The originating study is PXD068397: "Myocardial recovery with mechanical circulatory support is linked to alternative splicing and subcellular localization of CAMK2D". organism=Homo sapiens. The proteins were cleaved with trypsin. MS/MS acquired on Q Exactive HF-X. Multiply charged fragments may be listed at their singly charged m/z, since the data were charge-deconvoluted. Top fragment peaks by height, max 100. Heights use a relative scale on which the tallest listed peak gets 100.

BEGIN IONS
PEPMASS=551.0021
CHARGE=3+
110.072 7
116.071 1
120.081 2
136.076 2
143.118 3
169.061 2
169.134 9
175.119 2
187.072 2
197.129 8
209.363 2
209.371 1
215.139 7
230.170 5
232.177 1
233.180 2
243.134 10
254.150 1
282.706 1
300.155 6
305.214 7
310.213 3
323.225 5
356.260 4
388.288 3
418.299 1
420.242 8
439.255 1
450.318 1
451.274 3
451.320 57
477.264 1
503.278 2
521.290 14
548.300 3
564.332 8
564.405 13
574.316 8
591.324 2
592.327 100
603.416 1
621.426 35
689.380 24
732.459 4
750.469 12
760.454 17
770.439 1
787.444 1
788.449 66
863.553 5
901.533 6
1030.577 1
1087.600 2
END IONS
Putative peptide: [+304.2071]-DTAPVLEGLK[+304.2071]
Confidence: very high
Formula: C62[13C]14H129N13[15N]4O22 | Calculated monoisotopic mass: 1649.9849 Da | Share of listed intensity explained: 89% | Bonds covered: 9 of 9 | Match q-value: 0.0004 | Species: Homo sapiens | Neutral mass: 1649.984 Da | Order not shown by the fragments: none
Annotated peaks: {"internal-EG-H2O": 169.061, "internal-PV-CO": 169.134, "internal-EG": 187.072, "internal-PV": 197.129, "internal-LE-CO": 215.139, "internal-LE": 243.134, "y2++": 282.706, "internal-LEG": 300.155, "intact tag": 305.214, "internal-PVL": 310.213, "b1+": 420.242, "internal-PVLE": 439.255, "y1+": 451.320, "b2-H2O+": 503.278, "b2+": 521.290, "a3+": 564.332, "y2+": 564.405, "b3-H2O+": 574.316, "b3+": 592.327, "y3-H2O+": 603.416, "y3+": 621.426, "b4+": 689.380, "y4-H2O+": 732.459, "y4+": 750.469, "a5+": 760.454, "b5-H2O+": 770.439, "b5+": 788.449, "y5+": 863.553, "b6+": 901.533, "b7+": 1030.577, "b8+": 1087.600}